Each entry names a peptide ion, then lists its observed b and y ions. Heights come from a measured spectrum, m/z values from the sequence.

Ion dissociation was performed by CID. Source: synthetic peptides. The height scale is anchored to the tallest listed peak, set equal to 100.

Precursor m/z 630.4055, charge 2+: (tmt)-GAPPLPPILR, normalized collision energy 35
287.192 26 b1+
288.203 4 y2+
298.200 1 y5++
358.229 56 b2+
451.795 10 y8++
455.282 4 b3+
498.340 2 y4+
595.393 19 y5+
665.418 47 b5+
708.477 2 y6+
805.529 12 y7+
902.582 100 y8+
972.608 6 b8+
973.619 8 y9+
1085.692 9 b9+

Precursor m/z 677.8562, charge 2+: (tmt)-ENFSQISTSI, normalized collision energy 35
219.134 12 y2+
320.182 8 y3+
407.214 33 y4+
520.298 21 y5+
620.324 21 b3+
648.356 8 y6+
707.356 8 b4+
735.388 8 y7+
835.415 42 b5+
948.499 100 b6+
1035.531 29 b7+
1136.578 25 b8+

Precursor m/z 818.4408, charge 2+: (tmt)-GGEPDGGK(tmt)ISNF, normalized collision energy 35
287.192 3 b1+
344.213 5 b2+
473.256 38 b3+
570.308 3 b4+
578.822 19 b8++
582.317 2 y9++
635.364 20 b9++
646.838 1 y10++
675.349 2 y11++
678.880 16 b10++
685.335 100 b5+
735.901 62 b11++
742.357 4 b6+
799.378 3 b7+
837.503 2 y5+
894.525 2 y6+
951.546 92 y7+
1066.573 2 y8+
1163.626 38 y9+
1292.668 2 y10+
1349.690 2 y11+

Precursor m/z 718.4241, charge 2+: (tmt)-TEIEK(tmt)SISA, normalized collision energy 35
331.218 7 b1+
432.255 4 y6++
460.260 23 b2+
530.326 36 b5++
573.345 94 b3+
630.384 100 b7++
673.900 82 b8++
702.387 25 b4+
734.461 24 y5+
863.504 17 y6+
976.588 24 y7+
1059.645 1 b5+
1105.630 16 y8+
1146.677 1 b6+
1259.761 2 b7+

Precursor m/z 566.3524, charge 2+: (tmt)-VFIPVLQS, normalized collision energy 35
234.108 14 y2+
329.239 9 b1+
347.193 14 y3+
476.307 10 b2+
543.314 48 y5+
589.391 65 b3+
686.444 2 b4+
785.512 100 b5+
898.596 55 b6+

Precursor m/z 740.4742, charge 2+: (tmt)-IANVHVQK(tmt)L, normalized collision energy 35
343.254 21 b1+
414.291 15 b2+
427.276 3 y5++
432.269 1 b6++
489.360 21 y2+
496.298 2 b7++
528.334 34 b3+
533.832 2 y7++
569.351 12 y8++
617.418 43 y3+
627.403 48 b4+
674.927 100 b8++
716.487 34 y4+
764.462 31 b5+
853.546 56 y5+
863.530 29 b6+
952.614 15 y6+
991.589 13 b7+
1066.657 18 y7+
1137.694 34 y8+